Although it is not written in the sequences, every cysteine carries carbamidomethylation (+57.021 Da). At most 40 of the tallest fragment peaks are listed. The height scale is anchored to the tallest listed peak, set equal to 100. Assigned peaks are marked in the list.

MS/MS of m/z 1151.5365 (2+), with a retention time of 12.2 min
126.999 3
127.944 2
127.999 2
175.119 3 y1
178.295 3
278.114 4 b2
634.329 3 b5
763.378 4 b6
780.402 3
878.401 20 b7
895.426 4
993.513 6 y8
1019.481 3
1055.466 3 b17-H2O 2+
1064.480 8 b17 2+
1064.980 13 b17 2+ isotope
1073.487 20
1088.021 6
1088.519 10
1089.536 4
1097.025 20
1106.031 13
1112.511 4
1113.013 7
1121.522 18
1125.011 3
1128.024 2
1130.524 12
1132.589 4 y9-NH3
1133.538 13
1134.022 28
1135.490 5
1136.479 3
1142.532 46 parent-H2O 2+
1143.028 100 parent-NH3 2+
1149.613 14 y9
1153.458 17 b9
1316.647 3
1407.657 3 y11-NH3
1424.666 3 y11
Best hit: YNISREDCDRYALQSQQR
ID confidence: 0.90
Modified residues: only the fixed ones; Molecular formula: C94H148N32O34S; Monoisotopic mass: 2301.0556 Da; Backbone bonds with an ion: 7 of 17; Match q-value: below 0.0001; Protein match: 3-ketoacyl-CoA thiolase, mitochondrial (Acaa2, Q8BWT1); Position in protein: 172-189; Protein's organism: Mus musculus; Measured neutral mass: 2301.058 Da; Order not fixed by the main ion series: Y1-N2, I3-R5, C8-D9, Y11-Q17

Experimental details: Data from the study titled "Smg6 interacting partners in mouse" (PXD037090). The material is from Mus musculus. Sample conditions: material: chromatoid body from testis; genotype: Smg6 germ-cell conditional knockout (Ngn3-Cre); extract: DDX4 immunoprecipitation (chromatoid body isolation). Enzyme used for proteolysis: trypsin. Fragmentation: HCD; instrument: LTQ Orbitrap Elite.